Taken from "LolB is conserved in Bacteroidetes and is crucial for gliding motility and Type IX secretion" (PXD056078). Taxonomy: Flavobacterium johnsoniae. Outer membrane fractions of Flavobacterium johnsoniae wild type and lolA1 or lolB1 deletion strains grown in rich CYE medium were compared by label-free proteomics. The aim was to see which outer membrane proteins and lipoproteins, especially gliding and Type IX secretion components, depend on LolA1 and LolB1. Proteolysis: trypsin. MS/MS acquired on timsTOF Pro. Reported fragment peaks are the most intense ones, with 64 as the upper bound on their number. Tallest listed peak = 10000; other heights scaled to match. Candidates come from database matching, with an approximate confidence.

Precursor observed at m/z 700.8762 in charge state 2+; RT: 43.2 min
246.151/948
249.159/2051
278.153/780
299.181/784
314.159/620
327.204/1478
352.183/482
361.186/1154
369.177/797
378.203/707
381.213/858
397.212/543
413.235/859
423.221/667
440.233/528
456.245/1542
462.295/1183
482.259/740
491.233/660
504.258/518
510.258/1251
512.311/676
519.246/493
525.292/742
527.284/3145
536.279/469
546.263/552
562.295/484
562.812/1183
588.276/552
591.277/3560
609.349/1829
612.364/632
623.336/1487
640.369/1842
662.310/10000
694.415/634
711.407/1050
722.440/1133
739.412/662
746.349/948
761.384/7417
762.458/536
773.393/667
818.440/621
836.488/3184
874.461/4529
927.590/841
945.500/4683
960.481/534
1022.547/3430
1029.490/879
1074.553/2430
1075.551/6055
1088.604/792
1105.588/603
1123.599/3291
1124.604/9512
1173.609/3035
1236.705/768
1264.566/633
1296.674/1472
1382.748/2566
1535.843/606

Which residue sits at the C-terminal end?
R = arginine.

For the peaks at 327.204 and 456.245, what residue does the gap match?
The observed gap, 129.041, agrees with the residue mass of glutamate (E), 129.043.

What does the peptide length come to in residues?
It contains 13 residues.

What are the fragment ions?
327.204: b3, 361.186: y3, 456.245: b4, 510.258: b5-NH3, 527.284: b5, 591.277: y5, 623.336: b6-NH3, 640.369: b6, 662.310: y6, 761.384: y7, 874.461: y8, 945.500: y9, 1022.547: b10-H2O, 1074.553: y10, 1173.609: y11

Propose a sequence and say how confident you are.
NLVEALVATEDAR
Reliability: 0.99
Also possible: none

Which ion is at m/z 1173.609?
The signal at m/z 1173.609 corresponds to y11, namely the last 11 residues (VEALVATEDAR), charge 1+.

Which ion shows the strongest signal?
The signal at m/z 662.310 is annotated y6: the last 6 residues (ATEDAR), charge 1+.